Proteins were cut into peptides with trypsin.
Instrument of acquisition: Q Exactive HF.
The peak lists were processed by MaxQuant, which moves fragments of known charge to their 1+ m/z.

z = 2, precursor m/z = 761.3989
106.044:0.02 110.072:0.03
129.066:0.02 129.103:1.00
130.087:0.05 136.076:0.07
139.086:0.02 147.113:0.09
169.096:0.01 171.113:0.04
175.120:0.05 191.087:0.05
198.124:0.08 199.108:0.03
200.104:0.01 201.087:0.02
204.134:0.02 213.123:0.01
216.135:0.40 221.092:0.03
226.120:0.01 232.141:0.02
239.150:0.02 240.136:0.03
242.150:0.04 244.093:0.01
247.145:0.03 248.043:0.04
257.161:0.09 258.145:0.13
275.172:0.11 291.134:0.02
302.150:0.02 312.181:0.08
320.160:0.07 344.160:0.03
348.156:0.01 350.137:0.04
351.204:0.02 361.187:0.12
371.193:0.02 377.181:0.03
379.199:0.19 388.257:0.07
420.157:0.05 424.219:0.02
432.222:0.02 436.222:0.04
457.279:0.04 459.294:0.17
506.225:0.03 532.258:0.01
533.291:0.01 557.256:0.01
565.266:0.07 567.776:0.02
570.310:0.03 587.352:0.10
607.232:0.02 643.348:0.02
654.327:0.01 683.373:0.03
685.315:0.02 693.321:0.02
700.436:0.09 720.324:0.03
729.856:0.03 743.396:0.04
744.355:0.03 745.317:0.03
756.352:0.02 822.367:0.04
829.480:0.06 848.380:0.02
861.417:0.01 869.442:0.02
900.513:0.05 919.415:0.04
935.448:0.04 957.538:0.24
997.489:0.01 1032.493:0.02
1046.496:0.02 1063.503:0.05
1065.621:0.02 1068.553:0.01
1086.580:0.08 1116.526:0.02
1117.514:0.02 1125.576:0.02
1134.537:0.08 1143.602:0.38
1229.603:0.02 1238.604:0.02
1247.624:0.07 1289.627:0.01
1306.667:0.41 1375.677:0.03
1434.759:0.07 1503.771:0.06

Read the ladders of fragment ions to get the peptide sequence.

With m/z 761.3989 and charge 2+, the precursor has a neutral mass of 1520.783 Da.

The y series is read from the C-terminus and starts from water plus a proton (19.018):
y1 147.113: +128.095 = K
y2 275.172: +128.059 = Q
y3 388.257: +113.085 = L/I
y4 459.294: +71.037 = A
y5 587.352: +128.058 = Q
y6 700.436: +113.084 = L/I
y7 829.480: +129.044 = E
y8 900.513: +71.033 = A
y9 957.538: +57.025 = G
y10 1086.580: +129.042 = E
y11 1143.602: +57.022 = G
y12 1306.667: +163.065 = Y
y13 1434.759: +128.092 = K
Remainder from the last y ion to MH+: 87.03 = S

The b ions, taken from the N-terminus, build up from a proton (1.007):
b2 216.135: +215.128 = a gap that could be K + S
b3 379.199: +163.064 = Y
b4 436.222: +57.023 = G
b5 565.266: +129.044 = E
b 693.321: +128.055 = a gap that could be Q, or A + G
b 822.367: +129.046 = E
b 935.448: +113.081 = L/I
b 1063.503: +128.055 = Q
b 1134.537: +71.034 = A
b 1247.624: +113.087 = L/I
b 1375.677: +128.053 = Q
Gap from the last b ion to MH+ - H2O: 128.10 = K

Peptide matched to the spectrum: SKYGEGAELQALQK, computed mass 1520.783 Da. The masses do not tell L from I, so that choice is not read from the ladders.

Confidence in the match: firm
Fragment matches: 129.066 is GA internal | 129.103 is y1-H2O | 130.087 is y1-NH3 | 136.076 is immonium Y | 147.113 is y1 | 198.124 is b2-H2O | 199.108 is b2-NH3 | 200.104 is QA internal | 201.087 is AE internal | 216.135 is b2 | 221.092 is YG internal | 242.150 is LQ internal | 244.093 is GEG internal | 257.161 is y2-H2O | 258.145 is y2-NH3 | 275.172 is y2 | 350.137 is YGE internal | 351.204 is a3 | 361.187 is b3-H2O | 371.193 is ELQ internal | 379.199 is b3 | 388.257 is y3 | 436.222 is b4 | 459.294 is y4 | 532.258 is b10²⁺ | 565.266 is b5 | 567.776 is b11²⁺ | 587.352 is y5 | 693.321 is b7 | 700.436 is y6 | 822.367 is b8 | 829.480 is y7 | 900.513 is y8 | 935.448 is b9 | 957.538 is y9 | 1063.503 is b10 | 1086.580 is y10 | 1116.526 is b11-H2O | 1117.514 is b11-NH3 | 1134.537 is b11 | 1143.602 is y11 | 1247.624 is b12 | 1306.667 is y12 | 1375.677 is b13 | 1434.759 is y13